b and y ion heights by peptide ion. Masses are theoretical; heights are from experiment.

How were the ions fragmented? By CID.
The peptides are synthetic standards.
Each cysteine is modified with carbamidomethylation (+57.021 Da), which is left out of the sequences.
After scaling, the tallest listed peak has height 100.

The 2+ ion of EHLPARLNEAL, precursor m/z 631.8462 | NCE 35
203.14 1 y2
267.11 23 b2
380.19 50 b3
446.22 1 y4
466.26 2 b8^2
498.80 3 y9^2
530.78 11 b9^2
548.28 4 b5
559.31 2 y5
566.30 40 b10^2
567.32 5 y10^2
704.38 1 b6
715.41 2 y6
786.45 2 y7
817.47 2 b7
883.50 100 y8
931.51 2 b8
996.58 24 y9

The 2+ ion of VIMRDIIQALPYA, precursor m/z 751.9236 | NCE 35
253.12 2 y2
350.17 50 y3
463.26 6 y4
520.80 11 b9^2
534.29 2 y5
577.34 10 b10^2
625.87 5 b11^2
662.35 5 y6
702.39 2 y12^2
707.40 7 b12^2
728.41 3 b6
775.43 1 y7
841.50 5 b7
969.55 5 b8
1040.59 11 b9
1153.68 100 b10
1250.73 2 b11

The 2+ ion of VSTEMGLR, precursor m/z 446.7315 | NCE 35
175.12 2 y1
187.11 6 b2
288.16 1 b3
345.22 100 y3
353.68 8 y6^2
397.20 2 y7^2
417.20 4 b4
476.26 11 y4
548.24 3 b5
605.26 8 b6
706.36 27 y6
718.34 1 b7
793.39 8 y7

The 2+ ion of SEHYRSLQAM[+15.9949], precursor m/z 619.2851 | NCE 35
237.09 12 y2
354.14 8 b3
365.15 5 y3
437.21 2 b7^2
478.23 2 y4
501.24 17 b8^2
511.25 100 y8^2
517.20 7 b4
536.76 67 b9^2
565.27 7 y5
575.77 4 y9^2
673.31 12 b5
721.37 14 y6
760.34 3 b6
873.42 24 b7
884.43 24 y7
1001.48 39 b8
1021.49 4 y8
1072.52 16 b9

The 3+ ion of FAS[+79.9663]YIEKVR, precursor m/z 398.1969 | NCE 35
175.12 7 y1
201.64 5 y3^2
219.11 25 b2
266.17 5 y4^2
274.19 10 y2
322.71 6 y5^2
386.11 6 b3
402.28 3 y3
404.24 6 y6^2
487.74 100 y7^2
509.74 2 b8^2
523.26 41 y8^2
531.32 15 y4
644.41 2 y5
662.26 1 b5

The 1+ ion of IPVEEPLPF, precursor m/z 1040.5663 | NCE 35
376.22 2 y3
439.26 6 b4
473.28 15 y4
568.30 57 b5
602.32 3 y5
665.35 30 b6
731.36 2 y6
778.43 100 b7
875.49 6 b8
927.48 9 y8

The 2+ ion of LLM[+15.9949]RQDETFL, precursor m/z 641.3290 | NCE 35
227.18 2 b2
279.17 12 y2
374.21 2 b3
380.22 4 y3
387.20 3 b6^2
451.72 2 b7^2
502.25 20 b8^2
509.26 4 y4
528.24 12 y8^2
530.31 6 b4
575.78 100 b9^2
584.79 15 y9^2
624.29 22 y5
658.37 5 b5
752.35 2 y6
773.40 8 b6
902.44 26 b7
908.45 4 y7
1003.49 42 b8
1055.48 8 y8
1150.56 3 b9

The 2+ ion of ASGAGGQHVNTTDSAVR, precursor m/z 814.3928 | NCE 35
287.14 1 b4
344.16 2 b5
345.22 4 y3
383.19 2 b9^2
401.18 1 b6
432.26 59 y4
440.21 1 b10^2
529.24 7 b7
541.25 1 b12^2
547.28 8 y5
550.28 6 y10^2
614.31 3 y11^2
642.28 1 b14^2
642.82 11 y12^2
648.33 23 y6
666.30 27 b8
671.33 33 y13^2
677.80 2 b15^2
706.85 14 y14^2
727.34 3 b16^2
735.36 55 y15^2
749.38 24 y7
765.36 62 b9
778.87 24 y16^2
863.42 100 y8
879.41 14 b10
962.49 66 y9
980.45 7 b11
1081.50 7 b12
1099.55 82 y10
1196.53 61 b13
1227.61 5 y11
1283.56 2 b14
1284.63 4 y12
1341.65 9 y13
1354.60 5 b15
1453.67 12 b16